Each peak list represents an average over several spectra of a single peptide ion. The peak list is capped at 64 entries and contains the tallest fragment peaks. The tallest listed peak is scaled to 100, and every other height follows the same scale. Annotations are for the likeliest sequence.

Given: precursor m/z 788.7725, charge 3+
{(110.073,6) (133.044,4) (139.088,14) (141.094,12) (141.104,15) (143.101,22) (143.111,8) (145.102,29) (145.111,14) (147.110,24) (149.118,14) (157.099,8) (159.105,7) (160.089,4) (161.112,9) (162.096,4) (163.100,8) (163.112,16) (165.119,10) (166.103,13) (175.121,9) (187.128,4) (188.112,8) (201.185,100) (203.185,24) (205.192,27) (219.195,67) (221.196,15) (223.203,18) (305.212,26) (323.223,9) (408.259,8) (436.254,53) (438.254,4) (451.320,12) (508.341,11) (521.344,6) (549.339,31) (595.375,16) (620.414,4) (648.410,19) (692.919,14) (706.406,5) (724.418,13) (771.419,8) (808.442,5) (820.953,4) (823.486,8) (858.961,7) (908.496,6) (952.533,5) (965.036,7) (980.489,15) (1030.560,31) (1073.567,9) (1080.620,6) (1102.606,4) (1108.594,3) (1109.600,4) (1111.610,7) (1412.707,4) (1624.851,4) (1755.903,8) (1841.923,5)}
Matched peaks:
451.320: y1 +K(itraq8)
508.341: y2 +G
595.375: y3 +S
724.418: y4 +E
823.486: y5 +V
952.533: y6 +E
692.919: y7++ +K(itraq8)
858.961: y10++ +C(cam)GD
908.496: y11++ +V
965.036: y12++ +L
436.254: b1 +(itraq8)-M
549.339: b2 +L
648.410: b3 +V
808.442: b4 +C(cam)
980.489: b6 +GD
771.419: b8++ +K(itraq8)E
820.953: b9++ +V
706.406: y4-H2O
408.259: a1
521.344: a2
620.414: a3
133.044: imm(C(cam))
305.212: cleaved tag
Proposed peptides:
- (itraq8)-MLVC(cam)GDK(itraq8)EVESGK(itraq8) (confidence 99%)
Calculated monoisotopic mass: 2363.2957 Da | Explained intensity: 32% | Bonds covered: 11 of 12 | Source protein: Threonine--tRNA ligase (thrS, P0A8M3) | Stretches of unproven order: G5-D6

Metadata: The biological material was derived from Escherichia coli. Fragmentation was carried out by HCD.